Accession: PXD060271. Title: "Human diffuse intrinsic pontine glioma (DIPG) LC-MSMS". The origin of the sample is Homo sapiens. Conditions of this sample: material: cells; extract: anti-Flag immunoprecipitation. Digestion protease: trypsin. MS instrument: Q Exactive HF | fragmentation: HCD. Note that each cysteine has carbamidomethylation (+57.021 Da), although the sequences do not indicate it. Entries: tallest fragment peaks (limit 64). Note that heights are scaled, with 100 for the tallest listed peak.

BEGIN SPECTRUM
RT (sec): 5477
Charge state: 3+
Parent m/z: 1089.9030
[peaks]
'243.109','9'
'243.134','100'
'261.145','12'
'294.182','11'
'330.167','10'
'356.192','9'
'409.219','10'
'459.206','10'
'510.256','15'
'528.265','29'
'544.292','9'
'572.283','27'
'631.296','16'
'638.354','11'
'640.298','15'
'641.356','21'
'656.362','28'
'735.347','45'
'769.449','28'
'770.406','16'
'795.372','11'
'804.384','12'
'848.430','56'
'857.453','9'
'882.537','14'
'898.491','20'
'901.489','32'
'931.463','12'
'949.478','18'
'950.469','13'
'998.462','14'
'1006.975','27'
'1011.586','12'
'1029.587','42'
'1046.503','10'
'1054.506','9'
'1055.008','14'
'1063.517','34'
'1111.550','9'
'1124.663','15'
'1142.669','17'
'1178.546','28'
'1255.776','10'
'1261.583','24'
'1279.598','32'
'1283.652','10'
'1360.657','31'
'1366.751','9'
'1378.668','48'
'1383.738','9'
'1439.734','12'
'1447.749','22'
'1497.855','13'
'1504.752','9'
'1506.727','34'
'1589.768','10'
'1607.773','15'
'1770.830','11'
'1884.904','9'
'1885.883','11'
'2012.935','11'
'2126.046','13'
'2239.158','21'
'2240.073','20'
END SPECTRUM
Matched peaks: 261.145: y2 +EL, 901.489: y8, 1029.587: y9 +K, 1142.669: y10 +L, 1497.855: y13 +NQL, 409.219: b4, 572.283: b5 +Y, 735.347: b6 +Y, 848.430: b7 +I, 949.478: b8 +T, 1063.517: b9 +N, 1178.546: b10 +D, 1279.598: b11 +T, 640.298: b11^2, 1378.668: b12 +V, 1506.727: b13 +Q, 1607.773: b14 +T, 804.384: b14^2, 1770.830: b15 +Y, 2012.935: b17 +NQ, 1006.975: b17^2, 2126.046: b18 +L, 1447.749: b25^2, 243.134: y2-18, 1011.586: y9-18, 1124.663: y10-18, 931.463: b8-18, 1046.503: b9-17, 1261.583: b11-18, 631.296: b11-18^2, 1360.657: b12-18, 1589.768: b14-18, 998.462: b17-17^2, 1054.506: b18-18^2, 1055.008: b18-17^2, 1111.550: b19-17^2, 544.292: a5, 243.109: internal-NQ, 330.167: internal-LSE, 356.192: internal-NQL, 459.206: internal-SEIE, 528.265: internal-PTLSE, 641.356: internal-PTLSEI
Candidate: IASHYYITNDTVQTYNQLLKPTLSEIEL (99%)
Mods: none
Molecular formula: C148H231N35O48
From protein: U5 small nuclear ribonucleoprotein 200 kDa helicase (SNRNP200, O75643)
Protein's organism: Homo sapiens
Neutral mass: 3266.687 Da
Termini: one end was not made by the enzyme
Order not fixed by the main ion series: I1-H4, N16-Q17, P21-E25, E27-L28